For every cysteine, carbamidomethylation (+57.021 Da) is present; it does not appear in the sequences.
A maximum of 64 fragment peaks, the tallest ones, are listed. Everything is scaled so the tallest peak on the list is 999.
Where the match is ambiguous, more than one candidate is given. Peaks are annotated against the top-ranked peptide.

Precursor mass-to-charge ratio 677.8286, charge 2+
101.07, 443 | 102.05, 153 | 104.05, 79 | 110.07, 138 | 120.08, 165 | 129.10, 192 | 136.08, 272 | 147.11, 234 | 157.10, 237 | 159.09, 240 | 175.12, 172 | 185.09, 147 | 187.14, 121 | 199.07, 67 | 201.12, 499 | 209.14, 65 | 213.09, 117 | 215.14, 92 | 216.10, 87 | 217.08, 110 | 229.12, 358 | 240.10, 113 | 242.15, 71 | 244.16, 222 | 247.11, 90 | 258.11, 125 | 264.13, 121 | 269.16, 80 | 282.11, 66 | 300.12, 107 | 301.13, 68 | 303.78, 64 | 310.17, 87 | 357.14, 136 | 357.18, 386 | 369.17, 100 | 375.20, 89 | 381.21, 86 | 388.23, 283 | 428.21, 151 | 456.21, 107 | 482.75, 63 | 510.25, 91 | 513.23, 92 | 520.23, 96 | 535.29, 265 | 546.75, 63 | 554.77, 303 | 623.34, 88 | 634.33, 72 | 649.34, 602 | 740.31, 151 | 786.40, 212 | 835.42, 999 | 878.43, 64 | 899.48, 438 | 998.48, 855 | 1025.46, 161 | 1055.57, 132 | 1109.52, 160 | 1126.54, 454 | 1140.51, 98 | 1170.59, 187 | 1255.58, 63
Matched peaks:
175.12	y1 +R
388.23	y4 +GGV
535.29	y5 +F
649.34	y6 +N
835.42	y7 +W
998.48	y8 +Y
1126.54	y9 +Q
1255.58	y10 +E
229.12	b2 +VE
357.18	b3 +Q
1109.52	y9-NH3
201.12	a2
129.10	int(GV-CO)
157.10	int(GV)
240.10	int(EQ-H2O)
258.11	int(EQ)
301.13	int(WN)
101.07	imm(Q)
102.05	imm(E)
120.08	imm(F)
136.08	imm(Y)
159.09	imm(W)
Candidate peptides:
1) VEQYWNFGGVR: 99%
Chemical formula: C63H87N17O17 | Explained intensity: 58% | Cleavages seen: 8 of 10 | From protein: Xaa-Pro dipeptidase (LOC116293104, A0A6P8HKP6) | Location: 439-449 | Specificity: one end was not made by the enzyme | Residues the ladder does not order: G8-V10

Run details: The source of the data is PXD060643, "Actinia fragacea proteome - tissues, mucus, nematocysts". Species: Actinia fragacea. Experimental condition: extract: SDT buffer protein extract, trypsin digest. Digestion: trypsin. The mass spectrometer used was Q Exactive HF, with HCD as the fragmentation method.